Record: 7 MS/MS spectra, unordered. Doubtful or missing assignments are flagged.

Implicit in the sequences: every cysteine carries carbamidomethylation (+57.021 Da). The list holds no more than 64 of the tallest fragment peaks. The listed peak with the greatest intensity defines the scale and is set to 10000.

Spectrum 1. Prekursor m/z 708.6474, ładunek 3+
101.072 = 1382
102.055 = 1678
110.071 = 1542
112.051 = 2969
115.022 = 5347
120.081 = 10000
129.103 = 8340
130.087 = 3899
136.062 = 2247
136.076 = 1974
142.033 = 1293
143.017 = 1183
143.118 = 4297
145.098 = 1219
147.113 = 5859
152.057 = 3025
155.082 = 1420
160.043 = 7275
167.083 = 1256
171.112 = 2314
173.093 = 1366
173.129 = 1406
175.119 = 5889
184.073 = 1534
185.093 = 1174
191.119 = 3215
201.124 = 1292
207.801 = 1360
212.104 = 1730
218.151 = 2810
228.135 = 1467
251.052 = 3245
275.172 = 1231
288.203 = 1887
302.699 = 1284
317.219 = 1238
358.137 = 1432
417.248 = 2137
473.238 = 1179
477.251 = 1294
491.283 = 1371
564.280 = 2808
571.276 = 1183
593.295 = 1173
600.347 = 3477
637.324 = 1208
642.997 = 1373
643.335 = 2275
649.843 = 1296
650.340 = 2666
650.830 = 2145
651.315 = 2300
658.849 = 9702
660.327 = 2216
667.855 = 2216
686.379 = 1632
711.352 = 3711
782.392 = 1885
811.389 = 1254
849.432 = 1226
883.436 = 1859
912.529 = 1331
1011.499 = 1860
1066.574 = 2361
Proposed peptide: SSNSLVTDS(ph)AAGATAFSCGLK
Conf.: long shot, 30%
Also possible: SSNS(ph)LVTDSAAGATAFSCGLK, long shot, 20%; S(ph)SNSLVTDSAAGATAFSCGLK, long shot, 15%; SSNSLVT(ph)DSAAGATAFSCGLK, long shot, 10%; anything else, long shot, 25%
Peak annotations (top candidate):
147.113,y1+ +K
317.219,y3+ +GL
477.251,y4+ +C
564.280,y5+ +S
711.352,y6+ +F
782.392,y7+ +A
883.436,y8+ +T
1011.499,y10+ +GA
129.103,y1-H2O+
130.087,y1-NH3+
358.137,b4-H2O+
571.276,b6-NH3+
120.081,F immonium

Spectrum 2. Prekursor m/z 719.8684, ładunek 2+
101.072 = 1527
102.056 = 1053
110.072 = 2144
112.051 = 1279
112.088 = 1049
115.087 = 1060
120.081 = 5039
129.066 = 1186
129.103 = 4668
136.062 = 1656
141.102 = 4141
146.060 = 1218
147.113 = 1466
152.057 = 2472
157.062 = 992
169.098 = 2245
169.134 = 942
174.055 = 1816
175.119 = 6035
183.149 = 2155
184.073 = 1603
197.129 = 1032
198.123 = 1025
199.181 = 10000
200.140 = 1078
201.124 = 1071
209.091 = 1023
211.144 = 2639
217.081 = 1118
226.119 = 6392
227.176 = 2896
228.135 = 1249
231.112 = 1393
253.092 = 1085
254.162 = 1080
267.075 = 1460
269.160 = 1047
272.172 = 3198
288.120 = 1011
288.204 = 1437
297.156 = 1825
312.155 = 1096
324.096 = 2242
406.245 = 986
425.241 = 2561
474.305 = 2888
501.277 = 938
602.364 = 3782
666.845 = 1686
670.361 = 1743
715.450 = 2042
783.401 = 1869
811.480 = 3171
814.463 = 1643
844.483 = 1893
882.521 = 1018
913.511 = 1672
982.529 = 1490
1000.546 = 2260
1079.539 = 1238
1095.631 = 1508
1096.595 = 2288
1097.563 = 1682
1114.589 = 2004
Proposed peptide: LINSS(ph)EIQSVLR
Conf.: very likely, 90%
Also possible: LINS(ph)SEIQSVLR, long shot, 10%
Matched intensity: 29%; Protein: 60S ribosomal protein L4-A (NCU03757, Q1K7B7); Taxon: Neurospora crassa
Peak annotations (top candidate):
175.119,y1+ +R
288.204,y2+ +L
474.305,y4+ +SV
602.364,y5+ +Q
715.450,y6+ +I
227.176,b2+ +LI
913.511,y8-H3PO4+
1000.546,y9-H3PO4+
1114.589,y10-H3PO4+
199.181,a2+
101.072,Q immonium
102.056,E immonium
112.088,R-NH3 immonium

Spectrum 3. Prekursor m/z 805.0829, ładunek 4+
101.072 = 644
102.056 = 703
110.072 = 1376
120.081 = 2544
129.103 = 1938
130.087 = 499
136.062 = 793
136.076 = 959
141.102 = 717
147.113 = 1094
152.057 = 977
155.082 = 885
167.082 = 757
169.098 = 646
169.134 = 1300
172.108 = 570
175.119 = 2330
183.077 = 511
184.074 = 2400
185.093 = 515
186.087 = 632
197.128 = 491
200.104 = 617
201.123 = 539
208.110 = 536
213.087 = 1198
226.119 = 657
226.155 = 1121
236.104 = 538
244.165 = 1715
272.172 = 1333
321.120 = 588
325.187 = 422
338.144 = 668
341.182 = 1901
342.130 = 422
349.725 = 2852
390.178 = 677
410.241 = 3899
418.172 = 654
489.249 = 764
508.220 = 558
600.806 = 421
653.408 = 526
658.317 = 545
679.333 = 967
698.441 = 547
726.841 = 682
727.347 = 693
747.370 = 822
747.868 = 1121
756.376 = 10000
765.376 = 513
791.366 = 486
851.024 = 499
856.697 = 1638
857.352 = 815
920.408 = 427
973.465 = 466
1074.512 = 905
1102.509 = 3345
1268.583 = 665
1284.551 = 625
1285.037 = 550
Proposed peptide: QASS(ph)PVPDEEEEEEEHDEEEDARPAKR
Conf.: likely, 70%
Also possible: QAS(ph)SPVPDEEEEEEEHDEEEDARPAKR, long shot, 20%
Protein: Transcription elongation factor spt5 (trf-3, Q7S3C4); Taxon: Neurospora crassa
Peak annotations (top candidate):
175.119,y1+ +R
698.441,y6+
349.725,y6++
600.806,y10++
658.317,y11++ +D
726.841,y12++ +H
791.366,y13++ +E
920.408,y15++ +EE
1284.551,y21++
856.697,y21+++
200.104,b2+ +QA
183.077,b2-NH3+
101.072,a1+
172.108,a2+
102.056,E immonium
110.072,H immonium
727.347,y12++ isotope

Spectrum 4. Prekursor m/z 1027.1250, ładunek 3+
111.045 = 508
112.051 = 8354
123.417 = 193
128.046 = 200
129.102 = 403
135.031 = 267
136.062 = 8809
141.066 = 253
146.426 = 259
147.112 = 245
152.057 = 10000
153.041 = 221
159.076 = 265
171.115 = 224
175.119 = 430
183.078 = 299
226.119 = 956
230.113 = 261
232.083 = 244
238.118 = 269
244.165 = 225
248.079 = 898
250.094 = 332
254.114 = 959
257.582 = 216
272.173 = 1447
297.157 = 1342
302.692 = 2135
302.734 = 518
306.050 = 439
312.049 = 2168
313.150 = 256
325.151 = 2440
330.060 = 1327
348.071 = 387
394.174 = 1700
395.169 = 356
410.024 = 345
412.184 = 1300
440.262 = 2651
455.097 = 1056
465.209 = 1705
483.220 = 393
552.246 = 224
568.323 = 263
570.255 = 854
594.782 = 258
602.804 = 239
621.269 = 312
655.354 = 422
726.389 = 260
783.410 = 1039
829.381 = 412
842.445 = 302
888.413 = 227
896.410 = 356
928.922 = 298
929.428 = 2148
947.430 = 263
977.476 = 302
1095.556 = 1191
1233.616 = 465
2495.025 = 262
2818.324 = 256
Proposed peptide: (pyro)-QAAASASSATTQAATPSASSSS(ph)PTNGASQPAPR
Conf.: toss-up, 50%
Also possible: (pyro)-QAAASASSATTQAATPSASSS(ph)SPTNGASQPAPR, long shot, 15%; (pyro)-QAAASASSATTQAAT(ph)PSASSSSPTNGASQPAPR, long shot, 10%; (pyro)-QAAASASSATTQAATPSASS(ph)SSPTNGASQPAPR, long shot, 5%; anything else, long shot, 20%
Peak annotations (top candidate):
175.119,y1+ +R
272.173,y2+ +P
440.262,y4+ +PA
568.323,y5+ +Q
655.354,y6+ +S
726.389,y7+ +A
783.410,y8+ +G
1095.556,y11+ +PTN
183.078,b2+ +(pyro)-QA
254.114,b3+ +A
325.151,b4+ +A
412.184,b5+ +S
483.220,b6+ +A
570.255,b7+ +S
394.174,b5-H2O+
465.209,b6-H2O+
552.246,b7-H2O+
2495.025,b28-NH3+
226.119,a3+
297.157,a4+
230.113,internal-AAS
313.150,internal-PTN

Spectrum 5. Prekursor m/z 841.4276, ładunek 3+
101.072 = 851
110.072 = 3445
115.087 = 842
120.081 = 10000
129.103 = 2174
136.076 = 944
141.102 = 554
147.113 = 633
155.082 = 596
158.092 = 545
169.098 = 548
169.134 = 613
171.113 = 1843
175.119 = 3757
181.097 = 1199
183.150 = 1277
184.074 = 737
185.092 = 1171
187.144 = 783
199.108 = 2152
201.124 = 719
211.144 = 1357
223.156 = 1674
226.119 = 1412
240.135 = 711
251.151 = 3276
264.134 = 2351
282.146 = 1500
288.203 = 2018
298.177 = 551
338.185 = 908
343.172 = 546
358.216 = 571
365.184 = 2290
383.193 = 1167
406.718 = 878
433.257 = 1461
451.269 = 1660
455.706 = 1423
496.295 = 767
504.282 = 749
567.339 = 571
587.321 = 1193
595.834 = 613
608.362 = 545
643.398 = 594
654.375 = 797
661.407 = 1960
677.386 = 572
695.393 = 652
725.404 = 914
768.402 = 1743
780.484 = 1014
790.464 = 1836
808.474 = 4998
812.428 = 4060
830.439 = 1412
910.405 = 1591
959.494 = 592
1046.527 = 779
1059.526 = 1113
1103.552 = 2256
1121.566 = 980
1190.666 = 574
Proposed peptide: HLSLPLFPTTTIGSFPQT(ph)SEIR
Conf.: very likely, 90%
Also possible: HLSLPLFPTTTIGSFPQTS(ph)EIR, long shot, 10%
Matched intensity: 70%; Protein: 5-methyltetrahydropteroyltriglutamate--homocysteine S-methyltransferase (met-8, Q1K5P6); Taxon: Neurospora crassa
Peak annotations (top candidate):
175.119,y1+ +R
288.203,y2+ +I
504.282,y4+ +SE
910.405,y7+ +PQT(ph)
455.706,y7++
251.151,b2+ +HL
338.185,b3+ +S
451.269,b4+ +L
661.407,b6+ +PL
808.474,b7+ +F
158.092,y1-NH3+
587.321,y5-H3PO4+
812.428,y7-H3PO4+
406.718,y7-H3PO4++
959.494,y8-H3PO4+
1046.527,y9-H3PO4+
1103.552,y10-H3PO4+
433.257,b4-H2O+
643.398,b6-H2O+
790.464,b7-H2O+
1190.666,b11-H2O+
595.834,b11-H2O++
223.156,a2+
780.484,a7+
171.113,internal-IG
181.097,internal-PT-H2O
183.150,internal-LP-CO
199.108,internal-PT
201.124,internal-LS
211.144,internal-LP
226.119,internal-PQ
298.177,internal-SLP
358.216,internal-PLF
101.072,Q immonium
110.072,H immonium
120.081,F immonium

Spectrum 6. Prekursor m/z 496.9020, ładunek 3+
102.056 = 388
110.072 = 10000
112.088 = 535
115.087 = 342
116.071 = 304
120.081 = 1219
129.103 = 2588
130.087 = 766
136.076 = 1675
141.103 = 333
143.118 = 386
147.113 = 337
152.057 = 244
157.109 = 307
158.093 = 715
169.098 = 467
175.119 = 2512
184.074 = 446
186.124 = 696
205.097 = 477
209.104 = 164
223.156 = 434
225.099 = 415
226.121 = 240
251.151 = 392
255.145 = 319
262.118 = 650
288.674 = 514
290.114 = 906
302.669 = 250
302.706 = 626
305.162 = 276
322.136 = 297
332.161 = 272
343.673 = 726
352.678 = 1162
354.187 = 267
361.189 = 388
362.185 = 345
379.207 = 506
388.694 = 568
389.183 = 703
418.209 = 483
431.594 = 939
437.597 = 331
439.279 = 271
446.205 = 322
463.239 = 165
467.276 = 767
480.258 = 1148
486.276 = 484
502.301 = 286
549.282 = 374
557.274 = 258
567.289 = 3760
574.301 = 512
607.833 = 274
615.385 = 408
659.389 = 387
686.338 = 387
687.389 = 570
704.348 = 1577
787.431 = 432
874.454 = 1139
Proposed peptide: KGS(ph)YVGIHSTGFR
Conf.: very likely, 90%
Matched intensity: 66%; Protein: ATP-dependent RNA helicase SUB2 (NCU09076, Q7RW10); Taxon: Neurospora crassa
Peak annotations:
175.119,y1+ +R
379.207,y3+ +GF
480.258,y4+ +T
567.289,y5+ +S
704.348,y6+ +H
352.678,y6++
874.454,y8+ +GI
186.124,b2+ +KG
157.109,y1-H2O+
158.093,y1-NH3+
305.162,y2-NH3+
362.185,y3-NH3+
549.282,y5-H2O+
686.338,y6-H2O+
343.673,y6-H2O++
169.098,b2-NH3+
255.145,b3-H3PO4+
418.209,b4-H3PO4+
574.301,b6-H3PO4+
687.389,b7-H3PO4+
205.097,internal-GF
223.156,internal-IH-CO
225.099,internal-HS
251.151,internal-IH
110.072,H immonium
112.088,R-NH3 immonium
120.081,F immonium
136.076,Y immonium

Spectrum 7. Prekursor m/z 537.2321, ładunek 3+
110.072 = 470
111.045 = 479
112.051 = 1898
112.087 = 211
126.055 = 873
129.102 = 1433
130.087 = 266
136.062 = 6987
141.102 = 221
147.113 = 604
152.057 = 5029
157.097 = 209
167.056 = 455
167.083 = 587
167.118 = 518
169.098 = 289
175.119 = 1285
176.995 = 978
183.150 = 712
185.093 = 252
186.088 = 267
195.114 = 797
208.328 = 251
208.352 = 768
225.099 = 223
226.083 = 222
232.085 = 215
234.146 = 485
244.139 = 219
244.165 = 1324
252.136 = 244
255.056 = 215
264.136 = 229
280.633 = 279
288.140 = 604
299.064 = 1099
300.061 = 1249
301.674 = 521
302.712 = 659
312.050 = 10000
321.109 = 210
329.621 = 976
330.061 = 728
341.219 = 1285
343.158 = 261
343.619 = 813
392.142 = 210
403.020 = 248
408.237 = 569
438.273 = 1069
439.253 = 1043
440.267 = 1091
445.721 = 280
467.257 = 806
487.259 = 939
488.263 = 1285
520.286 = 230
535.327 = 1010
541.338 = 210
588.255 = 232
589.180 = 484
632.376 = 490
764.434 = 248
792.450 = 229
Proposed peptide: SHS(ph)QS(ph)PPPPPPPPK
Conf.: likely, 70%
Also possible: S(ph)HSQS(ph)PPPPPPPPK, long shot, 15%
Protein: DNAJ domain-containing protein (NCU00170, Q7RXN8); Taxon: Neurospora crassa
Peak annotations (top candidate):
147.113,y1+ +K
244.165,y2+ +P
341.219,y3+ +P
438.273,y4+ +P
535.327,y5+ +P
632.376,y6+ +P
225.099,b2+ +SH
129.102,y1-H2O+
130.087,y1-NH3+
589.180,b5-H3PO4+
343.619,b6-H3PO4++
392.142,b7-H3PO4++
110.072,H immonium

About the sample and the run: The sample was obtained from Neurospora crassa. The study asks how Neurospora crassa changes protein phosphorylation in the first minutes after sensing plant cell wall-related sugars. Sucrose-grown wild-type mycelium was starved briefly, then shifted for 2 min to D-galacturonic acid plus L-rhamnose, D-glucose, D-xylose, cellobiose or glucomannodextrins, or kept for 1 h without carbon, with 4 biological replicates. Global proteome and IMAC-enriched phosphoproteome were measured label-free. Protein cleavage by trypsin. Data acquired on Q Exactive.